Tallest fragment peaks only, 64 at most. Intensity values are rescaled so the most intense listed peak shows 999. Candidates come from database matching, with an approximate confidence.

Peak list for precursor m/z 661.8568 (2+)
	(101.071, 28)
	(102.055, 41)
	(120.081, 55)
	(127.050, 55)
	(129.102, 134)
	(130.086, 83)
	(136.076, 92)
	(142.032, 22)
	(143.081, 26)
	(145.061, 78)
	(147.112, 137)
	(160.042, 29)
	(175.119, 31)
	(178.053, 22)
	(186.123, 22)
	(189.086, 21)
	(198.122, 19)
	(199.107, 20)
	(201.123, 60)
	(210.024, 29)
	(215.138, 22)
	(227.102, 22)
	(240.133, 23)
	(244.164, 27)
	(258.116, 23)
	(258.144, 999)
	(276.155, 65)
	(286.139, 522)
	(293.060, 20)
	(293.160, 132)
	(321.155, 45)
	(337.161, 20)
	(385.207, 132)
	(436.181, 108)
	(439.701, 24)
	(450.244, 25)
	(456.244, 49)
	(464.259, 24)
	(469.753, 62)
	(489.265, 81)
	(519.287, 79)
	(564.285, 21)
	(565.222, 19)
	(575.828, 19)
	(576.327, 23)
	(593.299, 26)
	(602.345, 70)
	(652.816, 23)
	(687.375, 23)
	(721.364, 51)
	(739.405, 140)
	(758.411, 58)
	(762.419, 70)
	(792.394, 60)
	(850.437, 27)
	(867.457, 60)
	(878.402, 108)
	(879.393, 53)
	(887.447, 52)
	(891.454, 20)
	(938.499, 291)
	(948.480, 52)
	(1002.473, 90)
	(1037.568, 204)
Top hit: (+57.02)-DLVAQHLNVEK (0.60) / D(+57.02)LVAQHLNVEK (0.30)
Localization is not certain.
From protein: Myosin-2 heavy chain (mhcA, P08799); Location: 403-413; Protein's organism: Dictyostelium discoideum; Precursor neutral mass: 1321.699 Da
Matched peaks, taking the likeliest candidate:
147.112  y1+
276.155  y2+
489.265  y4+
602.345  y5+
739.405  y6+
867.457  y7+
938.499  y8+
469.753  y8++
1037.568  y9+
519.287  y9++
575.828  y10++
286.139  b2+
385.207  b3+
456.244  b4+
721.364  b6+
948.480  b8+
129.102  y1-H2O+
130.086  y1-NH3+
293.160  y5-NH3++
850.437  y7-NH3+
145.061  a1+
258.144  a2+
337.161  internal AQH
450.244  internal AQHL
464.259  internal HLNV
101.071  imm. Q
102.055  imm. E
576.327  y10++ iso1

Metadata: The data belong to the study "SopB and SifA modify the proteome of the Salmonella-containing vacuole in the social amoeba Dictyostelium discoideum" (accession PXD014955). The study covers Dictyostelium discoideum and Salmonella enterica subsp. enterica serovar Typhimurium str. 14028S. The study asks how the Salmonella Typhimurium effectors SopB and SifA remodel the Salmonella-containing vacuole in the amoeba Dictyostelium discoideum. Fractions enriched in the vacuoles were isolated from amoebae infected with wild-type, sopB or sifA bacteria and analysed by gel-fractionated shotgun proteomics. Sample details: fraction: gel slice 1. The proteins underwent trypsin digestion. The instrument was Q Exactive, and the fragmentation method was HCD.